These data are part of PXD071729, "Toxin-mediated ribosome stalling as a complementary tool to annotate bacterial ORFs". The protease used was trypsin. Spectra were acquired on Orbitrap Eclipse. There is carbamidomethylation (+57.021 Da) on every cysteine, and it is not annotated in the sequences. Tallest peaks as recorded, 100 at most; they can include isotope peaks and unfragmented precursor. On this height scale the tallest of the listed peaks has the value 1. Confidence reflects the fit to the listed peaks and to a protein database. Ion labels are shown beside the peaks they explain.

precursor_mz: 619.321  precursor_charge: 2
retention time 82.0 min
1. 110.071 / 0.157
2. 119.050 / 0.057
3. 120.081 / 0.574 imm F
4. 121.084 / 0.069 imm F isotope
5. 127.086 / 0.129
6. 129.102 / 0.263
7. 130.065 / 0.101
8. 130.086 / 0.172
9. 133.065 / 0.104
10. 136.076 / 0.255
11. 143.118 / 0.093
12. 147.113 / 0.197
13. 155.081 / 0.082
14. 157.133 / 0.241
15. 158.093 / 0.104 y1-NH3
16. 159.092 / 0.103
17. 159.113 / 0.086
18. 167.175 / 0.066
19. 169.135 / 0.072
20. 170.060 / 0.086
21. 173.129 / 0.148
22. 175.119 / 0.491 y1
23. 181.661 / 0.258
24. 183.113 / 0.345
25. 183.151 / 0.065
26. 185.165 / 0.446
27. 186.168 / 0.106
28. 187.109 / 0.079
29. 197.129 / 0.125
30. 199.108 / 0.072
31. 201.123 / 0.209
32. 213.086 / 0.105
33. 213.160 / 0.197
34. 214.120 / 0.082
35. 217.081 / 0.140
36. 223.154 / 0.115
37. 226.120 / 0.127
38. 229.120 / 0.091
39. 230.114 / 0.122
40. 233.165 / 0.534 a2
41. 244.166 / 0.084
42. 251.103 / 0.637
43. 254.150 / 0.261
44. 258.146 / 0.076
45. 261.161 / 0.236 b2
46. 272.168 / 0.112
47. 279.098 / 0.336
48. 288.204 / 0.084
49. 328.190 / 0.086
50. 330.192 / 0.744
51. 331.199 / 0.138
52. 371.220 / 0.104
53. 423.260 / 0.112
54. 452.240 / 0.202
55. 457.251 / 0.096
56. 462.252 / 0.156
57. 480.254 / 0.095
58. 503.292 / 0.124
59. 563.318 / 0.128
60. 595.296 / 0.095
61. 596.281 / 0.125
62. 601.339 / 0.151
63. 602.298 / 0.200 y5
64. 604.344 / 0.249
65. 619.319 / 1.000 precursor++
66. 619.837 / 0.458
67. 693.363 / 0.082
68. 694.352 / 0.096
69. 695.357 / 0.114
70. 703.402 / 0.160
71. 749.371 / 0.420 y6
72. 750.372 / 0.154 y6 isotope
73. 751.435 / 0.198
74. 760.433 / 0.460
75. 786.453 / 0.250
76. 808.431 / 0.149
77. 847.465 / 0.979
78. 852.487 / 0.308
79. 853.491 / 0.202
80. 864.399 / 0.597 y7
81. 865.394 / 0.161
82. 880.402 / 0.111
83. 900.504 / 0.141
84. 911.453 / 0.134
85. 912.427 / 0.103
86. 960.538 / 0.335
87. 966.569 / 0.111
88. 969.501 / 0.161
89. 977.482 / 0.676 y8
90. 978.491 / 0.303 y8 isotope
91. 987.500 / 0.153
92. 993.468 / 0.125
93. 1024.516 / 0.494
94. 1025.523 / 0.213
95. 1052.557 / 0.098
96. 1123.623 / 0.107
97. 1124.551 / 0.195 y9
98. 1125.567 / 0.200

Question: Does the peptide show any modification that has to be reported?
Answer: Modifications to report: none.

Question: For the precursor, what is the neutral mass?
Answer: From (m/z − 1.00728) × 2 we get 1236.627 Da.

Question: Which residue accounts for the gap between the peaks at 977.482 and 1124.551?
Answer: Measured gap 147.069 versus residue mass 147.068: a match to phenylalanine (F).

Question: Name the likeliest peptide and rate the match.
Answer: IFIDFNQNAR, 99%
Probably co-isolated: DYLSGVTSQLR [z=2] - b2 279.098, y2 288.204, y4 503.292, y5 604.344, y7 760.433, y8 847.465